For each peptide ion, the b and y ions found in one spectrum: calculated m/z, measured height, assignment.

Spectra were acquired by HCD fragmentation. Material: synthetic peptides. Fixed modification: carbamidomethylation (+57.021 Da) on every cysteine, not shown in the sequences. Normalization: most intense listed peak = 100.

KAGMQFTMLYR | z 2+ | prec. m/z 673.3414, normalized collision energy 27
175.119 25 y(1)
200.139 25 b(2)
683.354 25 y(5)
830.423 50 y(6)
958.482 75 y(7)
1146.543 100 y(9)
1217.581 100 y(10)

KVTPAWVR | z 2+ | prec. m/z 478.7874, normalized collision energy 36
175.119 23 y(1)
228.171 9 b(2)
274.187 4 y(2)
314.682 15 y(5)²⁺
329.218 4 b(3)
365.206 1 y(6)²⁺
460.267 8 y(3)
531.304 13 y(4)
628.357 100 y(5)
729.404 89 y(6)
828.473 51 y(7)

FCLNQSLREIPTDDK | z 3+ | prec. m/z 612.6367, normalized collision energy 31
147.113 14 y(1)
262.140 41 y(2)
288.137 2 y(5)²⁺
308.106 45 b(2)
377.167 7 y(3)
421.190 3 b(3)
478.214 3 y(4)
487.251 2 y(8)²⁺
510.258 2 b(8)²⁺
543.793 3 y(9)²⁺
574.779 6 b(9)²⁺
575.267 51 y(5)
587.309 8 y(10)²⁺
651.338 9 y(11)²⁺
688.351 3 y(6)
708.360 42 y(12)²⁺
764.902 100 y(13)²⁺
817.394 1 y(7)
844.917 35 y(14)²⁺
973.495 1 y(8)
1086.579 2 y(9)
1148.552 2 b(9)
1173.611 2 y(10)
1261.636 2 b(10)

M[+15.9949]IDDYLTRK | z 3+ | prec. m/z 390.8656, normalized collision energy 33
147.113 12 y(1)
202.634 3 y(3)²⁺
259.176 5 y(4)²⁺
261.127 4 b(2)
303.214 9 y(2)
340.708 10 y(5)²⁺
376.154 3 b(3)
398.222 5 y(6)²⁺
404.262 100 y(3)
455.735 8 y(7)²⁺
491.181 5 b(4)
517.346 51 y(4)
680.409 15 y(5)
795.436 5 y(6)
910.463 5 y(7)

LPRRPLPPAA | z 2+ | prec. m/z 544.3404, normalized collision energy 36
161.092 26 y(2)
211.144 9 b(2)
258.145 31 y(3)
355.198 100 y(4)
367.245 12 b(3)
415.772 10 b(7)²⁺
439.272 6 y(8)²⁺
464.298 11 b(8)²⁺
487.798 24 y(9)²⁺
499.817 6 b(9)²⁺
523.346 10 b(4)
721.436 10 y(7)
733.483 13 b(6)

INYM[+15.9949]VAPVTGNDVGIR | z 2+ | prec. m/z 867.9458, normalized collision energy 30
175.119 4 y(1)
228.134 13 b(2)
345.224 3 y(3)
391.198 14 b(3)
444.293 10 y(4)
538.233 12 b(4)
549.799 1 y(11)²⁺
559.320 1 y(5)
637.301 6 b(5)
708.339 5 b(6)
730.384 6 y(7)
831.432 11 y(8)
930.500 2 y(9)
1027.553 100 y(10)
1098.590 46 y(11)
1197.659 17 y(12)
1344.694 4 y(13)
1507.757 1 y(14)

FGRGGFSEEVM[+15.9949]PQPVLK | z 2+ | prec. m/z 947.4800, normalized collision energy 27
147.113 17 y(1)
260.197 40 y(2)
359.265 5 y(3)
361.198 8 b(3)
456.318 96 y(4)
484.217 6 b(9)²⁺
533.751 10 b(10)²⁺
607.269 29 b(11)²⁺
622.310 7 b(6)
681.429 55 y(6)
719.825 48 b(13)²⁺
768.351 22 b(14)²⁺
817.885 30 b(15)²⁺
828.465 9 y(7)
838.384 12 b(8)
845.435 5 y(15)²⁺
873.946 5 y(16)²⁺
874.427 29 b(16)²⁺
927.533 5 y(8)
967.427 26 b(9)
1066.495 37 b(10)
1213.531 100 b(11)
1438.642 76 b(13)
1634.763 21 b(15)
1747.847 6 b(16)

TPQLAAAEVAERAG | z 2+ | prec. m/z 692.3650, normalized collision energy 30
199.108 13 b(2)
303.178 8 y(3)
327.166 22 b(3)
432.220 7 y(4)
440.250 33 b(4)
503.257 19 y(5)
511.287 23 b(5)
582.325 11 b(6)
593.315 4 y(12)²⁺
602.326 20 y(6)
619.330 7 b(12)²⁺
641.841 38 y(13)²⁺
653.362 6 b(7)
654.849 6 b(13)²⁺
731.368 29 y(7)
782.404 4 b(8)
802.405 50 y(8)
873.442 77 y(9)
881.473 2 b(9)
944.480 100 y(10)
952.510 1 b(10)
1057.564 42 y(11)
1185.622 22 y(12)